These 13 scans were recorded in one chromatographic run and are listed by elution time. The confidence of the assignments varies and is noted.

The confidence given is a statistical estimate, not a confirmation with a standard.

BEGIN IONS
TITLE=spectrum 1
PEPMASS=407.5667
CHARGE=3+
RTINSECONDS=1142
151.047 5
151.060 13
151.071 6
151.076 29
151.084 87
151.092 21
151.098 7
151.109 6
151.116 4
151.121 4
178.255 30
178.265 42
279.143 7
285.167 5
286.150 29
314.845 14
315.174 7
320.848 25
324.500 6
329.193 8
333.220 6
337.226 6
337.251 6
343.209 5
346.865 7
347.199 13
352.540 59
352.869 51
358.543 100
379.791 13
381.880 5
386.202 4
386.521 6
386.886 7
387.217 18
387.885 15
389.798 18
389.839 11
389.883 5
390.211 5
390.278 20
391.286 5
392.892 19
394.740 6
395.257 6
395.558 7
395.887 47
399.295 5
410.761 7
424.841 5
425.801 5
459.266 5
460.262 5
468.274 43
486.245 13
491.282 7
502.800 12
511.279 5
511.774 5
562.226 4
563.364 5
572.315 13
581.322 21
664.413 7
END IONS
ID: REDRTKRLF 0.90
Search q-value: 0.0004
Ion assignments: 468.274 = y7++ | 286.150 = b2 | 410.761 = y6++ | 279.143 = b4++ | 664.413 = y5 | 563.364 = y4 | 459.266 = y7-H2O++

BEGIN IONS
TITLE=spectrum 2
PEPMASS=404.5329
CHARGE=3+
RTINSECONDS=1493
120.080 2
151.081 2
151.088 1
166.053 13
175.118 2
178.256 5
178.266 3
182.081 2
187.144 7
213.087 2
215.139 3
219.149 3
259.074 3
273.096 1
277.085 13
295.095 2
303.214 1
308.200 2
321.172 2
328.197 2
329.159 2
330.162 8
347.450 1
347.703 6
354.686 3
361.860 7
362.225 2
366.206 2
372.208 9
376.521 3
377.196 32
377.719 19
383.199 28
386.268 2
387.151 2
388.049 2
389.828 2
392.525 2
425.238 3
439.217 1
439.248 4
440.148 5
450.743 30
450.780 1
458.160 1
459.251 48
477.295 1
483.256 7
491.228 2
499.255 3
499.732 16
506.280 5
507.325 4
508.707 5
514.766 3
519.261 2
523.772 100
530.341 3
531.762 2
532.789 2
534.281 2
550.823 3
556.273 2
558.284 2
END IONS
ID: RRQEAIYEM[Oxidation] 0.99
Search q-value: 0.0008
Ion assignments: 523.772 = b8++ | 459.251 = b7++ | 383.199 = parent-CH4SO+++ | 377.719 = b6++ | 166.053 = y1 | 277.085 = y2-H2O | 440.148 = y3-H2O | 514.766 = b8-H2O++ | 295.095 = y2 | 458.160 = y3

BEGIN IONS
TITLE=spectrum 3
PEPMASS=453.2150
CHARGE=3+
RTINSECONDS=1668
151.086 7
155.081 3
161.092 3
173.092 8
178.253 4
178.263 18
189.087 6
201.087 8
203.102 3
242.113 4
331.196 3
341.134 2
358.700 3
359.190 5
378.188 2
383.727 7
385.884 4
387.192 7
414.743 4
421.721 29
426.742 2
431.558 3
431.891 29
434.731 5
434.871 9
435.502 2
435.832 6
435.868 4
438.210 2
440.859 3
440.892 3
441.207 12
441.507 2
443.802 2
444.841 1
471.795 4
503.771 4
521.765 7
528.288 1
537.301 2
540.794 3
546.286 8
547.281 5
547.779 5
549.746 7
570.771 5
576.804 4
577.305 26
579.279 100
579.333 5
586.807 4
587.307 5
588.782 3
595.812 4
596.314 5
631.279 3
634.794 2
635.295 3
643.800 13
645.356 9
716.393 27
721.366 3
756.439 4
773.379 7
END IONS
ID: AEDM[Oxidation]ETKIKNY 0.99
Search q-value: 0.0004
Ion assignments: 579.279 = y9++ | 643.800 = y10++ | 201.087 = b2 | 173.092 = a2 | 383.727 = y6++ | 521.765 = y8++ | 570.771 = y9-NH3++ | 547.779 = y9-CH4SO++ M+1 | 547.281 = y9-CH4SO++ | 359.190 = int(ETK) | 588.782 = b10++ | 537.301 = y4 | 634.794 = y10-H2O++

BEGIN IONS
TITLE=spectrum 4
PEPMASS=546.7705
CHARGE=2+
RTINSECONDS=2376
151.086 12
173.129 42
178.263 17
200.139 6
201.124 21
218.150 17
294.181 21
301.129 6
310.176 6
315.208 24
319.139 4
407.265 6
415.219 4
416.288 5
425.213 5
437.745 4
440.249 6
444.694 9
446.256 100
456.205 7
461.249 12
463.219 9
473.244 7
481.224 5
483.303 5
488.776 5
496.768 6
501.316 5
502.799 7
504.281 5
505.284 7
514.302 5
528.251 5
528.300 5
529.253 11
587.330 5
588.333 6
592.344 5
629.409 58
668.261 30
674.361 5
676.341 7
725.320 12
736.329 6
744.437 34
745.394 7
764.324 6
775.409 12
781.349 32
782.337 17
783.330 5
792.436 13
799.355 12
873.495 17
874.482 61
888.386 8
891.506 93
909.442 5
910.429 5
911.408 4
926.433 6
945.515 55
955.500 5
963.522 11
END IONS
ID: EENQNALKF 0.90
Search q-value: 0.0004
Ion assignments: 781.349 = b7-H2O | 668.261 = b6-H2O | 294.181 = y2 | 782.337 = b7-NH3 | 799.355 = b7 | 473.244 = y8-H2O++ | 407.265 = y3 | 910.429 = b8-NH3 | 592.344 = y5 | 909.442 = b8-H2O
Probably mixed in: SIFDGRVVAK, 2+, precursor 546.31. Ions: 201.124 = b2 | 218.150 = y2 | 416.288 = y4 | 463.219 = b4 | 629.409 = y6 | 676.341 = b6 | 744.437 = y7 | 775.409 = b7 | 874.482 = b8 | 891.506 = y8 | 945.515 = b9

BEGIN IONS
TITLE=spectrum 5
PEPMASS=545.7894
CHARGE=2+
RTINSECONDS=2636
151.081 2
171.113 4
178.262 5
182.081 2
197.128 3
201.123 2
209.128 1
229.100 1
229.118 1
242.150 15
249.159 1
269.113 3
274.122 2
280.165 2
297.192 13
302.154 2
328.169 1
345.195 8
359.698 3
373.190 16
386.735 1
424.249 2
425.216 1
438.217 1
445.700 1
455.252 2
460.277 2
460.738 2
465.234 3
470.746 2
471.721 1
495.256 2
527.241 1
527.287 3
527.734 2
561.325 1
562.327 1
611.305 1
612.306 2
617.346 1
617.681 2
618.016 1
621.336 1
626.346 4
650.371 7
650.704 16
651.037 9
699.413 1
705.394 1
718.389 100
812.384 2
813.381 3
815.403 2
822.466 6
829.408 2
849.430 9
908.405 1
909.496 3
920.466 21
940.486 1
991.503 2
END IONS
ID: VAAMPRPVSY 0.99
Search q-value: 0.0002
Ion assignments: 718.389 = y6 | 920.466 = y8 | 373.190 = b4 | 242.150 = b3 | 849.430 = y7 | 345.195 = a4 | 822.466 = b8 | 171.113 = b2 | 626.346 = b6 | 359.698 = y6++ | 909.496 = b9 | 197.128 = int(PV) | 269.113 = y2 | 465.234 = y4 | 182.081 = y1 | 455.252 = b9++ | 991.503 = y9 | 460.738 = y8++ | 274.122 = int(AAM) | 229.100 = int(MP) | 425.216 = y7++ | 621.336 = y5

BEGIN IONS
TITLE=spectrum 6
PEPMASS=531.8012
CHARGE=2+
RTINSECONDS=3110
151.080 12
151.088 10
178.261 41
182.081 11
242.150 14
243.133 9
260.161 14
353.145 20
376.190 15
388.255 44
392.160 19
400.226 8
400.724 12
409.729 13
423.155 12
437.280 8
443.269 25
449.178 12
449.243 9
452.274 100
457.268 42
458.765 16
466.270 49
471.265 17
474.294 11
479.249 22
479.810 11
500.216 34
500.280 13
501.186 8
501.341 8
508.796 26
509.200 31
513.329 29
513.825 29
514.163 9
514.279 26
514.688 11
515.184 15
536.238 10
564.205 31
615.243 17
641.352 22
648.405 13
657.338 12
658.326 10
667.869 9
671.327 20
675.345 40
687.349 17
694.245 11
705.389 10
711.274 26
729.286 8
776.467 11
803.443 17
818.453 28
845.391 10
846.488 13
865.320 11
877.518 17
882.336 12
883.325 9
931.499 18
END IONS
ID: NATQFIKQL 0.99
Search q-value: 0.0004
Ion assignments: 466.270 = y8-NH3++ | 388.255 = y3 | 675.345 = b6 | 931.499 = b8 | 877.518 = y7 | 803.443 = b7 | 242.150 = y2-H2O | 260.161 = y2 | 648.405 = y5 | 657.338 = b6-H2O | 776.467 = y6 | 658.326 = b6-NH3 | 243.133 = y2-NH3 | 501.341 = y4
Probably mixed in: GNYNDFGNY, 2+, precursor 532.21. Ions: 182.081 = y1 | 353.145 = y3 | 449.178 = b4 | 500.216 = y4 | 564.205 = b5 | 615.243 = y5 | 711.274 = b6 | 729.286 = y6 | 882.336 = b8

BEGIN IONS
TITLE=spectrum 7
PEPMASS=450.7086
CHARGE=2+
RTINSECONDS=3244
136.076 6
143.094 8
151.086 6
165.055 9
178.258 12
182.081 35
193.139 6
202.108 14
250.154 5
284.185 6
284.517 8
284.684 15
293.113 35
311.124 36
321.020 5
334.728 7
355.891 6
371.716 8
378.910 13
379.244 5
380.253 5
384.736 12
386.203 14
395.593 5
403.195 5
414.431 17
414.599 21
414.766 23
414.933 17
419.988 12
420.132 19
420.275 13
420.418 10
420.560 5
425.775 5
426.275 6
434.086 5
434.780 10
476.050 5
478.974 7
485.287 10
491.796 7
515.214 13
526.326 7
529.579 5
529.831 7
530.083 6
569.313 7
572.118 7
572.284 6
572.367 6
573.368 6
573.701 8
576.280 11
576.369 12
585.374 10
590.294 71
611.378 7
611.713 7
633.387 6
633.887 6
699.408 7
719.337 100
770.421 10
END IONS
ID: QSAVGFEY 0.80; something else 0.20
Ion assignments: 719.337 = b7 | 590.294 = b6 | 311.124 = y2 | 182.081 = y1 | 293.113 = y2-H2O | 386.203 = b4 | 515.214 = y4 | 136.076 = imm(Y) | 572.284 = b6-H2O

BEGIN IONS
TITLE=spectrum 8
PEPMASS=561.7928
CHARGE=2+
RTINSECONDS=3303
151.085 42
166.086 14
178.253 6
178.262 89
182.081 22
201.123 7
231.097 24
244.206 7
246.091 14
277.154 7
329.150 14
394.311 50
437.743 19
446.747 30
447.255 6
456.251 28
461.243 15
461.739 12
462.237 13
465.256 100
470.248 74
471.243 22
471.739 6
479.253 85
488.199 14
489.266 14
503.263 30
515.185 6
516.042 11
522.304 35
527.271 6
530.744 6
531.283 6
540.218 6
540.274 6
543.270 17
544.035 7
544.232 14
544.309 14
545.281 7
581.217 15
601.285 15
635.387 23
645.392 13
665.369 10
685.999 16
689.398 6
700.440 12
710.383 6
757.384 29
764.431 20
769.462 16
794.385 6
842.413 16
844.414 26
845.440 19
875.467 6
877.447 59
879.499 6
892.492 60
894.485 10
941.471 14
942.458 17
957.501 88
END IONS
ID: TEQEIRSLF 0.99
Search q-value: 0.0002
Ion assignments: 957.501 = b8 | 479.253 = b8++ | 470.248 = b8-H2O++ | 892.492 = y7 | 522.304 = y4 | 446.747 = y7++ | 757.384 = b6 | 844.414 = b7 | 231.097 = b2 | 635.387 = y5 | 764.431 = y6 | 437.743 = y7-H2O++ | 601.285 = b5 | 166.086 = y1 | 488.199 = b4 | 875.467 = y7-NH3

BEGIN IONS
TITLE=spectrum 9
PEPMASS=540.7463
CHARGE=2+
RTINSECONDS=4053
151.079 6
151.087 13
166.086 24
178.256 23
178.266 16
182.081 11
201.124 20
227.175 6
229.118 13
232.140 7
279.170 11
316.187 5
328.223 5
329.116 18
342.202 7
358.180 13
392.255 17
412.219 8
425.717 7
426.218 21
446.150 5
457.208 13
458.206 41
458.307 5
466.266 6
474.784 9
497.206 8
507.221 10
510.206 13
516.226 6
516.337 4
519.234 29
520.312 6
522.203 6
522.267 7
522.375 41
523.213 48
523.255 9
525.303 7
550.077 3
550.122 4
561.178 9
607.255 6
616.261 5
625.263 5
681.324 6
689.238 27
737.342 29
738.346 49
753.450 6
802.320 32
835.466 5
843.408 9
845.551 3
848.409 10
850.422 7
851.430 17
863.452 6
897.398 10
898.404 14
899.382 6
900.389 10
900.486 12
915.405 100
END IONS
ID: SENDDQLLF 0.99
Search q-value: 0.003
Ion assignments: 915.405 = b8 | 802.320 = b7 | 689.238 = b6 | 166.086 = y1 | 392.255 = y3 | 279.170 = y2 | 897.398 = b8-H2O | 561.178 = b5 | 520.312 = y4 | 446.150 = b4

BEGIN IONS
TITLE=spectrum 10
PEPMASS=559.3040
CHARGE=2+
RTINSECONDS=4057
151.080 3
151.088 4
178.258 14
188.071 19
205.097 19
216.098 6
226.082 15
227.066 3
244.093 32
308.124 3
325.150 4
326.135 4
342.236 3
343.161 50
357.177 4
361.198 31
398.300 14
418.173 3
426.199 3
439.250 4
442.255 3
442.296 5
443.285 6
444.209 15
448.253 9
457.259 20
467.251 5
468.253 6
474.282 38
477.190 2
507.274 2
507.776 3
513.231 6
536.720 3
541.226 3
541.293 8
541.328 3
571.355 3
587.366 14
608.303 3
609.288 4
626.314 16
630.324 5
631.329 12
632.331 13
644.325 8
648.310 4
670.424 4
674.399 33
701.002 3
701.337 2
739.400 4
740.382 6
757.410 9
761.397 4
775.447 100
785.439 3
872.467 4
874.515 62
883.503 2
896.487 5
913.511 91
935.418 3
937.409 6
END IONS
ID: NEVTSILRW 0.99
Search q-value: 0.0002
Ion assignments: 775.447 = y6 | 913.511 = b8 | 874.515 = y7 | 343.161 = b3 | 474.282 = y3 | 674.399 = y5 | 244.093 = b2 | 361.198 = y2 | 457.259 = b8++ | 205.097 = y1 | 626.314 = b6-H2O | 444.209 = b4 | 226.082 = b2-H2O | 587.366 = y4 | 757.410 = b7 | 448.253 = b8-H2O++ | 644.325 = b6 | 216.098 = a2 | 513.231 = b5-H2O | 740.382 = b7-NH3 | 896.487 = b8-NH3 | 325.150 = b3-H2O | 326.135 = b3-NH3 | 739.400 = b7-H2O | 426.199 = b4-H2O | 227.066 = b2-NH3

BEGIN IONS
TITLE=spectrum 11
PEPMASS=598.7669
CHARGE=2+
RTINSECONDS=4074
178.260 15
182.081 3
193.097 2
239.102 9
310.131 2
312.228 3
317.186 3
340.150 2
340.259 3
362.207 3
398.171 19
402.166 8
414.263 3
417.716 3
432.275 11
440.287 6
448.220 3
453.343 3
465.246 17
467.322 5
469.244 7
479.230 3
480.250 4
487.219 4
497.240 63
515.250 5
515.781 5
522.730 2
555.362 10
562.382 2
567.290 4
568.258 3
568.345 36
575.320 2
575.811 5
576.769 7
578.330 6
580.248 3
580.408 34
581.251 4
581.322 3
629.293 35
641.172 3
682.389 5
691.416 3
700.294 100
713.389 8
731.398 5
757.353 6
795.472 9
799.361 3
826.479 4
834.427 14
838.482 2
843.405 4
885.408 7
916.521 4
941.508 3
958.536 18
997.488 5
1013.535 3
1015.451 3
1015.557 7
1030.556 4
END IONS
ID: SFYVPSGNYY 0.90
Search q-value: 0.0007
Ion assignments: 700.294 = y6 | 497.240 = b4 | 398.171 = b3 | 469.244 = a4 | 1015.451 = b9 | 182.081 = y1 | 479.230 = b4-H2O | 799.361 = y7
Probably mixed in: VVLQGANLYGY, 2+, precursor 598.82. Ions: 239.102 = y2 | 312.228 = b3 | 402.166 = y3 | 440.287 = b4 | 515.250 = y4 | 568.345 = b6 | 629.293 = y5 | 682.389 = b7 | 757.353 = y7 | 795.472 = b8 | 885.408 = y8 | 958.536 = b9 | 1015.557 = b10

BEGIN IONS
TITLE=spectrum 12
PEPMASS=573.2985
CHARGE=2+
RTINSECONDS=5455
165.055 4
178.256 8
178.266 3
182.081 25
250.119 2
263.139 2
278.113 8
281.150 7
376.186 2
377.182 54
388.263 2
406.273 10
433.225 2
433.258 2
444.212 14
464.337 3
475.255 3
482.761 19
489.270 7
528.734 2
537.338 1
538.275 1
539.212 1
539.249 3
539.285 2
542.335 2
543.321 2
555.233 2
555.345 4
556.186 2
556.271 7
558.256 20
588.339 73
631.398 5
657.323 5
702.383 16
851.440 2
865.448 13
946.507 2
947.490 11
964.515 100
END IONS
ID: FLDLVNYVY 0.99
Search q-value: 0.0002
Ion assignments: 964.515 = b8 | 588.339 = b5 | 377.182 = int(VNY) | 182.081 = y1 | 558.256 = y4 | 702.383 = b6 | 444.212 = y3 | 865.448 = b7 | 947.490 = b8-NH3 | 278.113 = int(NY) | 281.150 = y2 | 489.270 = b4 | 657.323 = y5 | 946.507 = b8-H2O | 376.186 = b3 | 250.119 = int(NY-CO) | 263.139 = y2-H2O

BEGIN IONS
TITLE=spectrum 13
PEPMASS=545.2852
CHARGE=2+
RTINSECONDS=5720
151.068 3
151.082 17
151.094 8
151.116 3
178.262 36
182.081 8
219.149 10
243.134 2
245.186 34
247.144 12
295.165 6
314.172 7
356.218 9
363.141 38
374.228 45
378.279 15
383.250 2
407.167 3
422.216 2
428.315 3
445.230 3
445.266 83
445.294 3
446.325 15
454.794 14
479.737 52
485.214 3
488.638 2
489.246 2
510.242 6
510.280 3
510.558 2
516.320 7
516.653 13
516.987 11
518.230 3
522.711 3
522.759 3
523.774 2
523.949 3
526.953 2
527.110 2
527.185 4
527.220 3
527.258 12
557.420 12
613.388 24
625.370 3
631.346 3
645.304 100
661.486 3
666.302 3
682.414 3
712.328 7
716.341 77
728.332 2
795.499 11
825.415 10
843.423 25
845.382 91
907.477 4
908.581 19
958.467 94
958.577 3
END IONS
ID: FVPDWAEIL 0.99
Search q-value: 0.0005
Ion assignments: 645.304 = b5 | 958.467 = b8 | 845.382 = b7 | 445.266 = y4 | 716.341 = b6 | 374.228 = y3 | 245.186 = y2 | 843.423 = y7 | 247.144 = b2 | 219.149 = a2 | 825.415 = y7-H2O | 356.218 = y3-H2O | 712.328 = int(PDWAEI) | 314.172 = int(AEI) | 631.346 = y5 | 243.134 = int(EI)

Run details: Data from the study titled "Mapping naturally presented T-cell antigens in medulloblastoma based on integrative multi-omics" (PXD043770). In terms of species, the sample is from Homo sapiens. Sample details: material: brain tumor tissue; clinical group: medulloblastoma; extract: HLA class I immunoprecipitation (W6/32). Take into account that no protease digestion was applied to these peptides. Run on Orbitrap Fusion Lumos, fragmented with CID.